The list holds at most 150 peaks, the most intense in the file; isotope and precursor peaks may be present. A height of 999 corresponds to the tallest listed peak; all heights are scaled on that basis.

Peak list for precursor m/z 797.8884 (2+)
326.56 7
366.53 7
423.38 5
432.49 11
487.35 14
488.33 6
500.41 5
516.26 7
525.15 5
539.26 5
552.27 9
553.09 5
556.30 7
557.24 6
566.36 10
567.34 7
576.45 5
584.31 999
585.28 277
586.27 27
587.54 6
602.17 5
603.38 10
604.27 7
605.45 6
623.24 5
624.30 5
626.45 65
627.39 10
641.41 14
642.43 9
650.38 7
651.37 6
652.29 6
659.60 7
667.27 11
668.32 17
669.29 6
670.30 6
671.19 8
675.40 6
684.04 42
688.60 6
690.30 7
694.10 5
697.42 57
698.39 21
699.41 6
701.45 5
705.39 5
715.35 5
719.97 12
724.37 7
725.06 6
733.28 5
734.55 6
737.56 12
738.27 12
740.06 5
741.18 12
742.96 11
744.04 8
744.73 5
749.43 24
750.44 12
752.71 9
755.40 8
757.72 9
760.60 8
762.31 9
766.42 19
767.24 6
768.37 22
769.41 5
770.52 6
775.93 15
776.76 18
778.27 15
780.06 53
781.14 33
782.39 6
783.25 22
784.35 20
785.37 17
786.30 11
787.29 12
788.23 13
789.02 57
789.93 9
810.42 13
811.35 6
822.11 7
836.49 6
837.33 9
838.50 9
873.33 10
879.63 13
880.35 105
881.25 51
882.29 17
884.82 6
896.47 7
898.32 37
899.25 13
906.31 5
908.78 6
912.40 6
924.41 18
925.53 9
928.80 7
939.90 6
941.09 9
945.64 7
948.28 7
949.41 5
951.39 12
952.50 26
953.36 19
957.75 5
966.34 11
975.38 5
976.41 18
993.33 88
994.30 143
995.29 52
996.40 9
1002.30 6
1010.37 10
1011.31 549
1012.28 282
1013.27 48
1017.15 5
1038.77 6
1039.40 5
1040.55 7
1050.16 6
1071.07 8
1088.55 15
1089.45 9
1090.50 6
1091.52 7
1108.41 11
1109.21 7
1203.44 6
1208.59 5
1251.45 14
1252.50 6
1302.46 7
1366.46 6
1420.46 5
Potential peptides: {"EVDPDDNLLPPSQR": "firm, 99%"}
PTMs: none
Molecular formula: C67H107N19O26
Calculated monoisotopic mass: 1593.7635 Da
Precursor mass error: -0.8 ppm
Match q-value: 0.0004
Residues whose order the peaks leave open: E1-V2, P4-L8, P10-R14
Marked peaks: 584.31 = y5, 1011.31 = b9, 1012.28 = b9 M+1, 585.28 = y5 M+1, 994.30 = b9-NH3, 880.35 = b8-H2O, 993.33 = b9-H2O, 626.45 = y11 2+, 789.02 = precursor-H2O 2+, 697.42 = y6, 995.29 = b9-NH3 M+1, 684.04 = y12 2+, 898.32 = b8, 768.37 = b7-NH3, 698.39 = y6 M+1, 899.25 = b8 M+1, 769.41 = b7-NH3 M+1

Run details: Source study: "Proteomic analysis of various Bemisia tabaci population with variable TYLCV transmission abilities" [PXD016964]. The origin of the sample is Bemisia tabaci. Whole-body proteomes of nine laboratory-reared whitefly populations from two cryptic species (MEAM1 and MED) differing in their ability to transmit Tomato yellow leaf curl virus were compared. The aim was to find insect and bacterial symbiont proteins associated with efficient virus transmission, with three biological and three technical replicates per population. Conditions of this sample: material: whole adult insects; medium: cotton seedlings. The digest was prepared with trypsin. Spectra from LTQ Orbitrap Velos. The fragment scans are low resolution (about ±0.5 m/z).